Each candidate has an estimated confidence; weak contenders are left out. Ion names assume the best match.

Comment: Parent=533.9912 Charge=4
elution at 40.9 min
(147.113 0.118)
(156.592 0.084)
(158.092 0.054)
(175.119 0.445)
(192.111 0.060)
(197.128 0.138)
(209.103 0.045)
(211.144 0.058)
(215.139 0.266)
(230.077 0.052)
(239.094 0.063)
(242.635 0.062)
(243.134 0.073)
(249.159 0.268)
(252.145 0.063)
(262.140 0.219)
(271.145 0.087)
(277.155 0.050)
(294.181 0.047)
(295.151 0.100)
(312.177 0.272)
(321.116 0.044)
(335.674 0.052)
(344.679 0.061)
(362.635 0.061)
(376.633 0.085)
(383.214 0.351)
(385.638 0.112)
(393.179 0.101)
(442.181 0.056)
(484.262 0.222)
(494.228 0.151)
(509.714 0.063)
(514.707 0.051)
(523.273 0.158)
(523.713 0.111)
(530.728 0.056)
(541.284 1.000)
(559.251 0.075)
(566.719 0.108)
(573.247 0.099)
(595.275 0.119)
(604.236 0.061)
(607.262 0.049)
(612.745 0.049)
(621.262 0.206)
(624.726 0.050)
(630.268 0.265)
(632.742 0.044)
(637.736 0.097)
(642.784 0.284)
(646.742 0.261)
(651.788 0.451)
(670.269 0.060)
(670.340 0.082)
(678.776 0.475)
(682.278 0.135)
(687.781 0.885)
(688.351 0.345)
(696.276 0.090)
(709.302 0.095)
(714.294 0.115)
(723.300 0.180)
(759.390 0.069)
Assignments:
mz,ion
175.12,y1
312.18,y2
156.59,y2++
383.21,y3
192.11,y3++
484.26,y4
242.64,y4++
541.28,y5
271.15,y5++
688.35,y6
344.68,y6++
759.39,y7
607.26,y16+++
243.13,b2
158.09,y1-NH3
295.15,y2-NH3
523.27,y5-H2O
262.14,y5-H2O++
670.34,y6-H2O
335.67,y6-H2O++
215.14,a2
209.10,int. AH
230.08,int. ND
249.16,int. IY-CO
277.16,int. IY
Peptide candidates:
1. ELASMAEIYVNDAFGTAHR with a calcium ion in place of two protons (+37.947 Da) (unlocalised), probability 0.90
Protein: Phosphoglycerate kinase (pgk, A3DBQ0); Organism: Acetivibrio thermocellus

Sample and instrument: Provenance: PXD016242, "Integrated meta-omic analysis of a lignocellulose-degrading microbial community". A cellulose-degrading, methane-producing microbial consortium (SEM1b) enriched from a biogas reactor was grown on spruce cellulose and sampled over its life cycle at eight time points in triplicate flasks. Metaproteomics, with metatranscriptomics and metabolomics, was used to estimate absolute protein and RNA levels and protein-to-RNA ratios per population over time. Sample conditions: organism: SEM1b microbial consortium (Ruminiclostridium thermocellum, Coprothermobacter proteolyticus, Methanothermobacter thermautotrophicus and others); material: cells from culture; medium: spruce cellulose medium; time: 13 h. Proteins were digested with trypsin. Tandem mass spectra were obtained on Q Exactive by means of HCD fragmentation.